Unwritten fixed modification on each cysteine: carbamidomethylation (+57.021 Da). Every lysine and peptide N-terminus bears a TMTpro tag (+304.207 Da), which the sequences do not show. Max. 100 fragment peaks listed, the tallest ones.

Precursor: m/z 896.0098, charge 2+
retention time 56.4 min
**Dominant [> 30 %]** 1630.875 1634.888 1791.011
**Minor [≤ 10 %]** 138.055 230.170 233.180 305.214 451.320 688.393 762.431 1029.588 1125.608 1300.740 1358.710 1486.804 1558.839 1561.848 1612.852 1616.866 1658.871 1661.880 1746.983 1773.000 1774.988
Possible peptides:
  GESAILVENTK with a sodium ion in place of a proton (+21.982 Da) (unlocalised), 0.40
Explained peaks: 451.320 y1 +K, 1029.588 y6, 1300.740 y9 +SAI, 762.431 b5, 1125.608 b8 +LVE[+21.9819], 1791.011 precursor, 305.214 whole tag

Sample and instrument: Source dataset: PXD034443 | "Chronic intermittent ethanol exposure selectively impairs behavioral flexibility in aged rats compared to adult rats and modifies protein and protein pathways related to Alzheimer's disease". Derived from Rattus norvegicus. The sample: material: hippocampus; time: aged (70 weeks old at start); tmt mix: ethanol gavage and water gavage rats; fraction: 22. Digestion: trypsin. Data acquired on Q Exactive HF.